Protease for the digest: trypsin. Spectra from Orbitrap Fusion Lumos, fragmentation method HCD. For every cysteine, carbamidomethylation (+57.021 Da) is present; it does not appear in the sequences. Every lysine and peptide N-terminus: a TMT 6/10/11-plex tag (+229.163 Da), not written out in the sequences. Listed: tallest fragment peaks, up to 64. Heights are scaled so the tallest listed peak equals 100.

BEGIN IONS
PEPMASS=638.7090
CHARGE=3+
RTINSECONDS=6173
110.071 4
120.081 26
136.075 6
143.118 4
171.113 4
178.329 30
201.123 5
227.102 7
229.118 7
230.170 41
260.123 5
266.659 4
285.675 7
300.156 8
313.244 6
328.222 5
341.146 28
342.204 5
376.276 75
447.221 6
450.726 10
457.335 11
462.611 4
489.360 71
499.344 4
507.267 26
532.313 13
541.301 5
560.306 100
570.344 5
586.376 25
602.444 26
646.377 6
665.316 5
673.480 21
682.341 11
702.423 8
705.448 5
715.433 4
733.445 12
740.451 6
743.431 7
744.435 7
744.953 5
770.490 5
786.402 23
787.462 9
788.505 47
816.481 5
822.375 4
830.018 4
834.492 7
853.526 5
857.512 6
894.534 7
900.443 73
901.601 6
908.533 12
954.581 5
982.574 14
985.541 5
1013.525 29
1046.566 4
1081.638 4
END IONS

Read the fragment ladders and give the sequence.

Precursor m/z = 638.7090, charge = 3+, neutral mass = 1913.105 Da.

y ladder, read from the C-terminal end, beginning with water plus a proton (19.018):
y1 376.276: +357.258 = K(+229.16)
y2 489.360: +113.084 = L/I
y3 602.444: +113.084 = L/I
y4 673.480: +71.036 = A
y5 788.505: +115.025 = D
y6 901.601: +113.096 = L/I
Gap from the last y ion to MH+: 1012.51 = a gap, not read here

b ladder, read from the N-terminal end, beginning with a proton (1.007):
b2 447.221: +446.214 = possibly C(+57.02) + G, after taking off the terminal +229.16 (order not shown)
b3 560.306: +113.085 = L/I
b5 786.402: +226.096 = possibly E + P (order not shown)
b6 900.443: +114.041 = N
b7 1013.525: +113.082 = L/I

Putting the steps together: [446.214]L[226.096]NLLDALLK. This is not a full sequence. Any L could be I.

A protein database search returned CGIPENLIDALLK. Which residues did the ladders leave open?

446.214 Da is (tmt)-C(cam)G, whose residues add up to 446.215.
226.096 Da is PE, whose residues add up to 226.095.
Whole peptide: calculated 1913.106 Da, measured 1913.105.

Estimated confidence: high
Fragment matches: 376.276 -> y1; 489.360 -> y2; 602.444 -> y3; 673.480 -> y4; 788.505 -> y5; 901.601 -> y6; 447.221 -> b2; 560.306 -> b3; 786.402 -> b5; 900.443 -> b6; 1013.525 -> b7; 770.490 -> y5-H2O; 532.313 -> a3; 143.118 -> int GI-CO; 171.113 -> int GI; 201.123 -> int ID-CO; 227.102 -> int PE; 229.118 -> int ID; 300.156 -> int IDA; 341.146 -> int PEN; 342.204 -> int LID; 682.341 -> int PENLID; 230.170 -> intact tag